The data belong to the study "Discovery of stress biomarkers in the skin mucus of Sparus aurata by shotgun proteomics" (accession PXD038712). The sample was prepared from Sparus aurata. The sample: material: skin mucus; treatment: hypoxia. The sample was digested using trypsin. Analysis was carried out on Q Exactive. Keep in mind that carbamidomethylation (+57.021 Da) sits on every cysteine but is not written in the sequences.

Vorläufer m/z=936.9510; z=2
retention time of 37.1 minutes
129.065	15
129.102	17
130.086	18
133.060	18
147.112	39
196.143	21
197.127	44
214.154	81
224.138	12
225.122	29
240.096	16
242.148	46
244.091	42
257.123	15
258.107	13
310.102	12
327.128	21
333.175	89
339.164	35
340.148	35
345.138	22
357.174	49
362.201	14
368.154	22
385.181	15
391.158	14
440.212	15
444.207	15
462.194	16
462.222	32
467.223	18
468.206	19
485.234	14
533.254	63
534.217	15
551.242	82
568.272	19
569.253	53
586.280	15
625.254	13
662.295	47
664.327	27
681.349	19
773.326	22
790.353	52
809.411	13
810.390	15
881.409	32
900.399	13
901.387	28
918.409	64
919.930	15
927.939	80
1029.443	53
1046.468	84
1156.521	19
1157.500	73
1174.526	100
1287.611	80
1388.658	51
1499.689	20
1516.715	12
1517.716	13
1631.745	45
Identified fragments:
147.112 y1
333.175 y3
462.222 y4
533.254 y5
662.295 y6
790.353 y7
918.409 y8
1046.468 y9
1174.526 y10
1287.611 y11
1388.658 y12
1516.715 y13
1631.745 y14
242.148 b2
357.174 b3
485.234 b4
586.280 b5
129.102 y1-H2O
130.086 y1-NH3
444.207 y4-H2O
773.326 y7-NH3
900.399 y8-H2O
901.387 y8-NH3
1029.443 y9-NH3
1156.521 y10-H2O
1157.500 y10-NH3
1499.689 y13-NH3
224.138 b2-H2O
225.122 b2-NH3
339.164 b3-H2O
340.148 b3-NH3
467.223 b4-H2O
468.206 b4-NH3
568.272 b5-H2O
569.253 b5-NH3
681.349 b6-H2O
809.411 b7-H2O
810.390 b7-NH3
214.154 a2
927.939 parent-H2O(2+)
240.096 int(QE-H2O)
244.091 int(DQ)
257.123 int(QQ)
258.107 int(QE)
327.128 int(DQT-H2O)
345.138 int(DQT)
385.181 int(QQQ)
1517.716 y13 iso1
Best hit: QLDQTLQQQQEAEGEK, probability 99%
Modified residues: none | Formula: C76H125N23O32 | Precursor error: +0.7 ppm | Share of listed intensity explained: 82% | Backbone bonds with an ion: 13 of 15 | Protein match: protein-tyrosine-phosphatase (PTPN6, A0A671WLW3) | Location: 227-242 | Taxon: Sparus aurata | Stretches of unproven order: Q1-L2, G14-E15